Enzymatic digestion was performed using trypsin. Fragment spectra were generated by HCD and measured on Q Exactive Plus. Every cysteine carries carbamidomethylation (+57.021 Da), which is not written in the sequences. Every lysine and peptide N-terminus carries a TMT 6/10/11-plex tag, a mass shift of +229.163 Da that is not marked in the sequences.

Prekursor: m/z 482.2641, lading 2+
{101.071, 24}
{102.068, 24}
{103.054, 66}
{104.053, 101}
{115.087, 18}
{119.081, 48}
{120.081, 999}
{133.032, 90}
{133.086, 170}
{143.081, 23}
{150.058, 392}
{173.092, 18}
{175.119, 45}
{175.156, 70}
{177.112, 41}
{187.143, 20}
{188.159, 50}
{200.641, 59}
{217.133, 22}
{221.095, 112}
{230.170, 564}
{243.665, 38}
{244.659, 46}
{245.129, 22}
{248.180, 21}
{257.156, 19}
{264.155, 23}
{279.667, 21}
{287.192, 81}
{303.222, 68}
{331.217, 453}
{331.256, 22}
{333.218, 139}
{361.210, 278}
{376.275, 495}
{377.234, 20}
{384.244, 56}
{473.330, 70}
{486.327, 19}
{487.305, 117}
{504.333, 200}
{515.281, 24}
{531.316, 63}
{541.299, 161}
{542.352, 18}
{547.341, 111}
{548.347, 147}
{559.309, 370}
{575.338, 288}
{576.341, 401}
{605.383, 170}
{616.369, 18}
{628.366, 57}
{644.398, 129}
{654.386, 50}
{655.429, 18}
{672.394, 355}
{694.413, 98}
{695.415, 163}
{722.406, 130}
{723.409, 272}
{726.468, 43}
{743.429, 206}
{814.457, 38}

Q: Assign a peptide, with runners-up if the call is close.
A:
1) MPTIAAM, 0.98

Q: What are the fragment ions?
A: 150.058 = y1+; 221.095 = y2+; 361.210 = b1+; 559.309 = b3+; 672.394 = b4+; 743.429 = b5+; 541.299 = b3-H2O+; 654.386 = b4-H2O+; 333.218 = a1+; 531.316 = a3+; 644.398 = a4+; 104.053 = immonium M; 230.170 = intact tag